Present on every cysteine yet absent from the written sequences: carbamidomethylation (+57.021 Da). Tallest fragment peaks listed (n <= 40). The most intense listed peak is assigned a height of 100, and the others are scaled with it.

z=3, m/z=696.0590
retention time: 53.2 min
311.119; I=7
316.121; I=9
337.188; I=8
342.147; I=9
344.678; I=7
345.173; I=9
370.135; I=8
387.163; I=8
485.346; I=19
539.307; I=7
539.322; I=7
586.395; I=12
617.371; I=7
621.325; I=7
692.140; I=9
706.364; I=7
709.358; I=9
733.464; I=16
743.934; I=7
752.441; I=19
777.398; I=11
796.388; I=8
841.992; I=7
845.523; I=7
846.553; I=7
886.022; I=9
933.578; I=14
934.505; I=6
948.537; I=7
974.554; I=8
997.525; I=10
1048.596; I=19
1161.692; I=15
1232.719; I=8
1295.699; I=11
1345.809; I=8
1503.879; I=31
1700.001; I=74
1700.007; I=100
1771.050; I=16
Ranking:
1. SNNAPVGTIAIDSIFTPIKK (confident, 99%)
Mods: none
Elemental formula: C94H156N24O29
Calculated mass: 2085.1470 Da
Mass error: +3.9 ppm
Intensity explained: 55%
Backbone bonds with an ion: 12 of 19
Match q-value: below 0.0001
Protein: DNA-directed RNA polymerase subunit alpha (rpoA, A0A3M7LGB1)
Order not shown by the fragments: S1-N3, P5-V6, G7-T8, P17-K20
Fragment assignments:
316.121: b3
370.135: b4-NH3
387.163: b4
485.346: y4
539.322: int. PVGTIA
586.395: y5
733.464: y6
743.934: y14-NH3²⁺
752.441: y14²⁺
841.992: y16-NH3²⁺
846.553: y7
886.022: y17²⁺
933.578: y8
1048.596: y9
1161.692: y10
1232.719: y11
1345.809: y12
1503.879: y14
1700.001: y16
1771.050: y17

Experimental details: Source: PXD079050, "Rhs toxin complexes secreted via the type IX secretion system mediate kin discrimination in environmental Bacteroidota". The sample derives from Chryseobacterium nematophagum. Sample details: material: culture supernatant (secreted proteins); time: overnight culture; extract: TCA precipitation. Proteolysis was carried out with trypsin. Instrument: timsTOF HT.